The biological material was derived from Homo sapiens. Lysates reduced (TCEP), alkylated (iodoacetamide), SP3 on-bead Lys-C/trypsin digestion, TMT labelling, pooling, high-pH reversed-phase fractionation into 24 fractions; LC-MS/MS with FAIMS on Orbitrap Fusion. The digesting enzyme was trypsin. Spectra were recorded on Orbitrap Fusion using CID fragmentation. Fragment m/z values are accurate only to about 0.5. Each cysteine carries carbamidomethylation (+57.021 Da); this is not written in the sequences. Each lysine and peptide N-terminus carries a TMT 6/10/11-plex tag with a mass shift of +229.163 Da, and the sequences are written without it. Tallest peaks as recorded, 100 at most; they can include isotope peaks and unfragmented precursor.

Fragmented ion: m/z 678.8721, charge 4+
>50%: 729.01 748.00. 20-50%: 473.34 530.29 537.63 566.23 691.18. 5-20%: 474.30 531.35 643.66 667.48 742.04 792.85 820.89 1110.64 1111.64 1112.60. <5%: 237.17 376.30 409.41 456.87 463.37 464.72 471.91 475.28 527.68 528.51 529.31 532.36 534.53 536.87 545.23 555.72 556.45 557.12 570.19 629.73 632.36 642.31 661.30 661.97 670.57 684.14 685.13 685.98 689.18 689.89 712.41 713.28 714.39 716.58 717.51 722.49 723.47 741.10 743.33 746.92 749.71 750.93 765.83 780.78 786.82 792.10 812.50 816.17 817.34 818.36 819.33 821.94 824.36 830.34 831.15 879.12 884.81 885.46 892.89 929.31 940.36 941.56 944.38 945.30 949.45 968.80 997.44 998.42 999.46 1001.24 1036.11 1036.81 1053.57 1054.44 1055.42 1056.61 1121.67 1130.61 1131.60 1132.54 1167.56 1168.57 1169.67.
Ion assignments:
y1 +K: 376.30
y2 +P: 473.34
y3 +G: 530.29
y13²⁺: 792.10
y14²⁺ +G: 820.89
b4: 632.36
b6 +GQ: 817.34
b8²⁺ +QQ: 537.63
b9 +G: 1130.61
b12²⁺ +PPV: 712.41
b13²⁺ +A: 748.00
y2 M+1: 474.30
y3 M+1: 531.35
b6 M+1: 818.36
ID: MALSGQQQGPPVAEMMLALGPK (prob. 0.99)
Modified residues: only the fixed ones
Calculated mass: 2711.4578 Da
Explained intensity: 44%
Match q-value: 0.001
Source protein: Nondiscriminating glutamyl-tRNA synthetase EARS2, mitochondrial (EARS2, Q5JPH6)
Location: 490-511
Species: Homo sapiens
Observed mass: 2711.459 Da
Order not shown by the fragments: M1-S4, G5-Q6, P10-V12, E14-L19